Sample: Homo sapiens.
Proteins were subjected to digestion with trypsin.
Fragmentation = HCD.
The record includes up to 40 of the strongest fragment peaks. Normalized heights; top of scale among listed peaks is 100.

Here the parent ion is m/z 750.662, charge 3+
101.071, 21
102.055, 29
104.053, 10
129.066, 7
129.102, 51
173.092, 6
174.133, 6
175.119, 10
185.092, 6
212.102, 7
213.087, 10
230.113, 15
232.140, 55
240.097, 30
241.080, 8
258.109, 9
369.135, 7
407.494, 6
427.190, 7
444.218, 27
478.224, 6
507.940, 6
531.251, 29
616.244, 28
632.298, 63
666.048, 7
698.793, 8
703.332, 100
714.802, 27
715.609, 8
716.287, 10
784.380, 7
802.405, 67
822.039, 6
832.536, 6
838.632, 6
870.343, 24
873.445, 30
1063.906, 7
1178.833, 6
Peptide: EQEEKEDMETQAVATSPDGR
Match probability: 0.90
Mods: none
Calculated mass: 2248.9754 Da
Explained intensity: 77%
Bonds covered: 9 of 19
Protein match: Serine/threonine-protein kinase WNK4 (WNK4, Q96J92)
Protein's organism: Homo sapiens
Order not shown by the fragments: E1-Q2, E3-Q11, P17-D18
Interpreted peaks: 101.071 [imm Q], 102.055 [a1+], 104.053 [imm M], 173.092 [internal AT], 175.119 [y1+], 185.092 [internal SP], 213.087 [internal PD], 230.113 [a2+], 232.140 [y2+], 240.097 [b2-H2O+], 241.080 [b2-NH3+], 258.109 [b2+], 369.135 [b3-H2O+], 427.190 [y4-NH3+], 444.218 [y4+], 531.251 [y5+], 616.244 [b10-H2O++], 632.298 [y6+], 703.332 [y7+], 716.287 [b12-NH3++], 802.405 [y8+], 870.343 [b7-H2O+], 873.445 [y9+]